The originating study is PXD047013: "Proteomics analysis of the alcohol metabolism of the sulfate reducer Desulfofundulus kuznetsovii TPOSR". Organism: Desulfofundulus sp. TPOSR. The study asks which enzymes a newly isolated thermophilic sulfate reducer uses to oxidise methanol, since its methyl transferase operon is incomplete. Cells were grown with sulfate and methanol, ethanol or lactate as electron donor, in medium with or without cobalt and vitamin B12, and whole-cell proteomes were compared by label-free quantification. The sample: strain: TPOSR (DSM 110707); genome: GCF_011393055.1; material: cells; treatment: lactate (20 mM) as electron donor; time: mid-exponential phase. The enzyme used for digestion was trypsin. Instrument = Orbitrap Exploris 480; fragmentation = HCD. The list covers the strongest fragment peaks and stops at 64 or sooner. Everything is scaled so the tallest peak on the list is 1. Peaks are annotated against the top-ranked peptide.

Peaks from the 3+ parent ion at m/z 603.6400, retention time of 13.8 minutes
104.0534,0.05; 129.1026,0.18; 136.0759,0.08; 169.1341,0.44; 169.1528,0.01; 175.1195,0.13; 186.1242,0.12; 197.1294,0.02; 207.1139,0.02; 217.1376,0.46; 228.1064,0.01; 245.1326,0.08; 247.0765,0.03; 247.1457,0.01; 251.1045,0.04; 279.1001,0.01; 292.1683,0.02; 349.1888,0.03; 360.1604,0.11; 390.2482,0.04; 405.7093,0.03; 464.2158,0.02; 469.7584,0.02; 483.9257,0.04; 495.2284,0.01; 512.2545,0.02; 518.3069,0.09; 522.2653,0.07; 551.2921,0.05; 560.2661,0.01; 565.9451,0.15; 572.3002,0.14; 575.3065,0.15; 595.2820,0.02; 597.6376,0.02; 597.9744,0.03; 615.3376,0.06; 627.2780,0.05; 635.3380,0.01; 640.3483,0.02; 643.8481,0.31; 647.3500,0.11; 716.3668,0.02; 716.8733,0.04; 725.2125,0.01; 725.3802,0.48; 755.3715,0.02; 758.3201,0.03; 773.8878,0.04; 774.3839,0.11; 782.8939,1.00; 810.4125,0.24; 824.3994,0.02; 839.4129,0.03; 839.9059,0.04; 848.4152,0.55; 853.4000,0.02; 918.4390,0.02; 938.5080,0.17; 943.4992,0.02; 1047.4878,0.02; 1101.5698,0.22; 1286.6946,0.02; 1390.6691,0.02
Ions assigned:
m/z 104.0534: immonium M
m/z 136.0759: immonium Y
m/z 175.1195: y1+
m/z 186.1242: int GK
m/z 217.1376: a2+
m/z 245.1326: b2+
m/z 247.0765: int MD
m/z 251.1045: int DY-CO
m/z 279.1001: int DY
m/z 292.1683: int KY
m/z 349.1888: int YGK
m/z 360.1604: b3+
m/z 390.2482: y3+
m/z 405.7093: y6++
m/z 464.2158: int DYGK
m/z 469.7584: y7++
m/z 483.9257: y11+++
m/z 512.2545: int YGKY
m/z 518.3069: y4+
m/z 522.2653: y12+++
m/z 551.2921: y8++
m/z 565.9451: y13+++
m/z 597.6376: p-H2O+++
m/z 597.9744: p-H2O+++ 13C
m/z 615.3376: y9++
m/z 635.3380: y10-NH3++
m/z 643.8481: y10++
m/z 647.3500: y5+
m/z 716.8733: y11-NH3++
m/z 725.3802: y11++
m/z 773.8878: y12-H2O++
m/z 774.3839: y12-NH3++
m/z 782.8939: y12++
m/z 810.4125: y6+
m/z 839.4129: y13-H2O++
m/z 839.9059: y13-NH3++
m/z 848.4152: y13++
m/z 853.4000: b7-H2O+
m/z 938.5080: y7+
m/z 1101.5698: y8+
m/z 1286.6946: y10+
Likeliest peptide: LMDYGKYKYEQSKR
Posterior probability: 0.99
Modified residues: none
Chemical formula: C81H125N21O24S
Calculated mass: 1807.8927 Da
Mass error: +3.0 ppm
Bonds covered: 12 of 13
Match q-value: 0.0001
Measured neutral mass: 1807.898 Da
Residues the ladder does not order: S12-K13